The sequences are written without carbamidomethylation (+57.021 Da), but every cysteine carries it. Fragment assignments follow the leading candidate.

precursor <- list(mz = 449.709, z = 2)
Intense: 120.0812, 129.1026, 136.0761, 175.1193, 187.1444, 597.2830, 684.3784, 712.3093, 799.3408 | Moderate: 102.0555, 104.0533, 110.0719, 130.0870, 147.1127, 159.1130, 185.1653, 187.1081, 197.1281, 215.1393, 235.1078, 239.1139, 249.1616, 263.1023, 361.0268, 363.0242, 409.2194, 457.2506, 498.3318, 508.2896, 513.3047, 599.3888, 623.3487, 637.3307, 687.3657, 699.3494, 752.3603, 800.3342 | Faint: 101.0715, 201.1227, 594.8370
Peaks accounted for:
104.0533  Imm-M
120.0812  Imm-F
159.1130  a2
175.1193  y1
187.1081  b2
597.2830  y5
712.3093  y6
799.3408  y7
Proposed peptides:
  VSDFGM(ox)AR (prob. 0.45)
  VSDFGMSR (prob. 0.30)
  something unlisted (prob. 0.25)

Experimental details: Biological source: Homo sapiens. The sample: material: brain tissue; clinical group: idiopathic Parkinson's disease. The enzyme used for digestion was trypsin. Spectra were acquired by HCD fragmentation; the instrument was Q Exactive HF.